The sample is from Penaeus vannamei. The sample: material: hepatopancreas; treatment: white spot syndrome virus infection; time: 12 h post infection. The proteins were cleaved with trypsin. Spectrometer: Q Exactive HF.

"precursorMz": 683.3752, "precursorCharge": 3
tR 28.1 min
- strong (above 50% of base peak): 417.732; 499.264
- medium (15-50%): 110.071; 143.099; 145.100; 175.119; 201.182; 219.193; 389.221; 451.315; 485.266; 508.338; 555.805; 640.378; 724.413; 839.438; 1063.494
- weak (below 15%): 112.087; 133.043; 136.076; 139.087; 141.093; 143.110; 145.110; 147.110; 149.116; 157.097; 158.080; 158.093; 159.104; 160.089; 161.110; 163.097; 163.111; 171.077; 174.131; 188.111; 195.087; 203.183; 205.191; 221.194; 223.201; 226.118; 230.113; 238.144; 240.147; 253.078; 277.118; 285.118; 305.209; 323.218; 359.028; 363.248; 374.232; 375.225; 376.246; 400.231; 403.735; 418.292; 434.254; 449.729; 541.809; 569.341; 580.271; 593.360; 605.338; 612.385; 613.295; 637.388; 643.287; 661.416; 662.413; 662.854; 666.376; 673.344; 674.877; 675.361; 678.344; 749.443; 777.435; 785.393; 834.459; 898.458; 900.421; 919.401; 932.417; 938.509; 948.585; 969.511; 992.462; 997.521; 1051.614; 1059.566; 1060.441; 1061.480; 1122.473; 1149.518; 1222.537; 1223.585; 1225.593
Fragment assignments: [(417.73, "b8++"), (499.26, "b9++"), (110.07, "H immonium"), (389.22, "b7++"), (640.38, "b6"), (508.34, "y2"), (839.44, "y5"), (724.41, "y4"), (555.81, "b10++"), (451.32, "y1"), (938.51, "y6"), (136.08, "Y immonium"), (777.44, "b7"), (662.85, "b12++"), (569.34, "b5"), (612.39, "a6"), (834.46, "b8"), (637.39, "y3"), (997.52, "b9"), (605.34, "b11++"), (112.09, "R-NH3 immonium"), (749.44, "a7")]
Call: IRDAIAHGYIVDSEGK(+304.21)
Est. probability: 99%
Lower-ranked matches: none
Modified residues: an iTRAQ 8-plex tag on K16; Calculated mass: 2047.1005 Da; Error: +1.6 ppm; Intensity explained: 41%; Bonds covered: 11 of 15; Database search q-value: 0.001; Stretches of unproven order: I1-I5